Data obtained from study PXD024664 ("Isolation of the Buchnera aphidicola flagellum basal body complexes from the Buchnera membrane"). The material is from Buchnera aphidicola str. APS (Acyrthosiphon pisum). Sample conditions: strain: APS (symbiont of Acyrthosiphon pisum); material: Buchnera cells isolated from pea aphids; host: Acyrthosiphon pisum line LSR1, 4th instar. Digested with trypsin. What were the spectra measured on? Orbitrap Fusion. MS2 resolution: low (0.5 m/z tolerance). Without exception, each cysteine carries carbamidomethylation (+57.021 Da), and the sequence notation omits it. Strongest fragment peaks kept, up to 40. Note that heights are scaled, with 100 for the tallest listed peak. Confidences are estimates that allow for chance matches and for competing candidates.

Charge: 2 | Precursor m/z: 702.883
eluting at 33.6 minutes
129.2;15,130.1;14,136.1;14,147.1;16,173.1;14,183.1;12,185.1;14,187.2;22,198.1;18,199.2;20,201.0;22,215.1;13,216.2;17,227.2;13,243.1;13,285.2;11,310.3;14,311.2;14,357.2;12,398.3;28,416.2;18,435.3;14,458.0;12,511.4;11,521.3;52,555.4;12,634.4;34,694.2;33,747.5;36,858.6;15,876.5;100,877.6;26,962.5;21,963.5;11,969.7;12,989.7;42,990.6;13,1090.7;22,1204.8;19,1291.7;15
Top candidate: LSNTIEILSSAEK, 0.99
Modifications: none
Backbone bonds with an ion: 9 of 12
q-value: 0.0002
From protein: Histidinol dehydrogenase (hisD, P57201)
Measured neutral mass: 1403.751 Da
Order not shown by the fragments: S9-E12
Interpreted peaks:
m/z 129.2: y1-H2O
m/z 147.1: y1
m/z 173.1: a2
m/z 183.1: b2-H2O
m/z 201.0: b2
m/z 398.3: b4-H2O
m/z 416.2: b4
m/z 511.4: b5-H2O
m/z 521.3: y5
m/z 634.4: y6
m/z 694.2: precursor-H2O^2+
m/z 747.5: y7
m/z 858.6: y8-H2O
m/z 876.5: y8
m/z 877.6: y8 isotope
m/z 989.7: y9
m/z 990.6: y9 isotope
m/z 1090.7: y10
m/z 1204.8: y11
m/z 1291.7: y12